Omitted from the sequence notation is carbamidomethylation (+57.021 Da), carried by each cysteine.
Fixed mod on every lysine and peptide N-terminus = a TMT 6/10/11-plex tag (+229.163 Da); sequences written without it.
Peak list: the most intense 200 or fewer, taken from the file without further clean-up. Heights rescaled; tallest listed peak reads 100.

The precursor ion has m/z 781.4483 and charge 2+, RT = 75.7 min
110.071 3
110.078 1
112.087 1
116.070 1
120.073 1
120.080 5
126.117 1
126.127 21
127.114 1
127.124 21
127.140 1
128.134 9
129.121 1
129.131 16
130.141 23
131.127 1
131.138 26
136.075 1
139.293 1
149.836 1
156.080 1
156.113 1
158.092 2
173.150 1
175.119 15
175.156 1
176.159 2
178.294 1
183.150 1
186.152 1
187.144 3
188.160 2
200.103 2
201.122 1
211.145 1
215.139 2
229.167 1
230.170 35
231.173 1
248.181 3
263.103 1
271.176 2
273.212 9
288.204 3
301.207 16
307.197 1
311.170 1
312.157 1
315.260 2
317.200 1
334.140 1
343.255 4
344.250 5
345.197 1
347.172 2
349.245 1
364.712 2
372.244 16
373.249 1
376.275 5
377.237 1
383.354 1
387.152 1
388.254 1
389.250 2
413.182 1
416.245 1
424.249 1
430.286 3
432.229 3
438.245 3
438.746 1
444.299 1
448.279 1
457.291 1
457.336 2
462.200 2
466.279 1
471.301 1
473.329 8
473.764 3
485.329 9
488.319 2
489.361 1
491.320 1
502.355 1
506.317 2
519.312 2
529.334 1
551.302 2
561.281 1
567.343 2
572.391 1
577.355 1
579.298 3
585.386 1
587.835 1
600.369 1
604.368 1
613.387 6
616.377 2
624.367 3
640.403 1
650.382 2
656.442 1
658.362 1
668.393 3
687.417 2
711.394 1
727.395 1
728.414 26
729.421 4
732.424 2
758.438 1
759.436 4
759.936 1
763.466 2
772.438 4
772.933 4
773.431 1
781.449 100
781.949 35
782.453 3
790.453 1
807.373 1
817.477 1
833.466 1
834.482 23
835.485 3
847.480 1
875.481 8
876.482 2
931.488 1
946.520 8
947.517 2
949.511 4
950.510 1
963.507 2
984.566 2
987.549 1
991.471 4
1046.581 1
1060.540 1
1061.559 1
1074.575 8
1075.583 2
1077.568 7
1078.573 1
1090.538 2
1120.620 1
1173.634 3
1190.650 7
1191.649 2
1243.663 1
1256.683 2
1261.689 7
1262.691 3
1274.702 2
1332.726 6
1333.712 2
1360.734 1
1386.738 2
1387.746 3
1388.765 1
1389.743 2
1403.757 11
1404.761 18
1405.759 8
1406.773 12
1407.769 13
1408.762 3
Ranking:
- AALQDFAQVTLR (high)
Modifications: only the fixed ones | Elemental formula: C67[13C]4H117N18[15N]O20 | Share of listed intensity explained: 70% | Bonds covered: 11 of 11 | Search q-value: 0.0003 | Measured neutral mass: 1560.882 Da | Specificity: one end was not made by the enzyme
Annotation: 175.119 -> y1; 288.204 -> y2; 389.250 -> y3; 488.319 -> y4; 616.377 -> y5; 687.417 -> y6; 834.482 -> y7; 949.511 -> y8; 1077.568 -> y9; 1190.650 -> y10; 1261.689 -> y11; 301.207 -> b1; 372.244 -> b2; 485.329 -> b3; 613.387 -> b4; 728.414 -> b5; 875.481 -> b6; 946.520 -> b7; 1074.575 -> b8; 1274.702 -> b10; 158.092 -> y1-NH3; 271.176 -> y2-NH3; 1060.540 -> y9-NH3; 711.394 -> b5-NH3; 1256.683 -> b10-H2O; 273.212 -> a1; 344.250 -> a2; 457.336 -> a3; 1046.581 -> a8; 772.438 -> precursor-H2O 2+; 781.449 -> precursor 2+; 187.144 -> int TL-CO; 200.103 -> int AQ; 201.122 -> int VT; 215.139 -> int TL; 263.103 -> int DF; 334.140 -> int DFA; 347.172 -> int FAQ; 462.200 -> int QDFA; 112.087 -> imm. R-NH3; 120.080 -> imm. F; 230.170 -> cleaved tag; 126.117 -> tag reporter; 126.127 -> tag reporter; 127.124 -> tag reporter; 127.140 -> tag reporter; 128.134 -> tag reporter; 129.131 -> tag reporter; 130.141 -> tag reporter; 131.138 -> tag reporter; 231.173 -> cleaved tag iso1; 373.249 -> b2 iso1; 729.421 -> b5 iso1; 772.933 -> precursor-H2O 2+ iso1; 773.431 -> precursor-H2O 2+ iso2; 781.949 -> precursor 2+ iso1; 782.453 -> precursor 2+ iso2; 835.485 -> y7 iso1; 876.482 -> b6 iso1; 947.517 -> b7 iso1; 950.510 -> y8 iso1; 1075.583 -> b8 iso1; 1078.573 -> y9 iso1; 1191.649 -> y10 iso1; 1262.691 -> y11 iso1

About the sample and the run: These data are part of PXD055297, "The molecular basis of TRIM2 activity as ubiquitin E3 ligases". Species listed for the study: Homo sapiens and Mus musculus. Sample conditions: method: TMT isobaric labelling, high pH reversed-phase fractionation, nanoLC-MS/MS DDA; fraction: fraction 3. Cleaved with trypsin. The spectra were recorded with HCD fragmentation.